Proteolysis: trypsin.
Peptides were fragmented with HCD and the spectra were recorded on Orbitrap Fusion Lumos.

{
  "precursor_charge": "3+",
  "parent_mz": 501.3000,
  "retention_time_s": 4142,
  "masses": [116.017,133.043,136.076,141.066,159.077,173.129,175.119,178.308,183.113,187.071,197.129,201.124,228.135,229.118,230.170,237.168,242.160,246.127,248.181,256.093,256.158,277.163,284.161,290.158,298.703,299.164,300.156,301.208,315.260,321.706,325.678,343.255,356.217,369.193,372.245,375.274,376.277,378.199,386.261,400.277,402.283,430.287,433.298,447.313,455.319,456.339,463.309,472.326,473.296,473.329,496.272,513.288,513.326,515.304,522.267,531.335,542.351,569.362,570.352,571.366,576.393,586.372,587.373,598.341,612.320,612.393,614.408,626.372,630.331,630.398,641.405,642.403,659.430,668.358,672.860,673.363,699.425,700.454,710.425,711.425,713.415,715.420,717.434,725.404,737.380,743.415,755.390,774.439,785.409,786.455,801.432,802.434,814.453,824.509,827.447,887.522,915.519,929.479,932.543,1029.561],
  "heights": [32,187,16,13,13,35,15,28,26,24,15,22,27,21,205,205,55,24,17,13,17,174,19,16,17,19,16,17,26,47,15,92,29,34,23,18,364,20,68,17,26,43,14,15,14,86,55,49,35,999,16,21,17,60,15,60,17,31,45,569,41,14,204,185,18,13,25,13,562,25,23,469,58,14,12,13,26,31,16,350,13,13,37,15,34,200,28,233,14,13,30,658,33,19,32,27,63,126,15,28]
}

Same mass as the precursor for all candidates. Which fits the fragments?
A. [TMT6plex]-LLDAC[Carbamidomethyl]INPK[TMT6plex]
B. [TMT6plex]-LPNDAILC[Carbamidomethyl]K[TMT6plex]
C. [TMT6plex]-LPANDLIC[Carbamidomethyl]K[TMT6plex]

A. Matched b and y ions stand at 12 for A, 2 for B and 3 for C.

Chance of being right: 99%
Peaks accounted for:
| m/z | ion |
|---|---|
| 473.329 | y2 |
| 802.434 | b5 |
| 571.366 | b3 |
| 642.403 | b4 |
| 376.277 | y1 |
| 774.439 | a5 |
| 237.168 | y2(2+) |
| 230.170 | intact tag |
| 587.373 | y3 |
| 133.043 | imm(C(cam)) |
| 343.255 | b1 |
| 456.339 | b2 |
| 915.519 | b6 |
| 569.362 | y3-18 |
| 700.454 | y4 |
| 1029.561 | b7 |
| 228.135 | int. IN |
| 887.522 | a6 |
| 315.260 | a1 |
| 614.408 | a4 |
| 187.071 | int. DA |
| 201.124 | int. LD-28 |
| 229.118 | int. LD |
| 300.156 | int. LDA |
| 455.319 | y2-18 |
| 159.077 | int. DA-28 |
Likely co-fragmented peptide: [TMT6plex]-APDLSNVISK[TMT6plex]/3 at m/z 501.31, with y2 463.309, b3 513.288, y3 576.393, b4 626.372, b6 827.447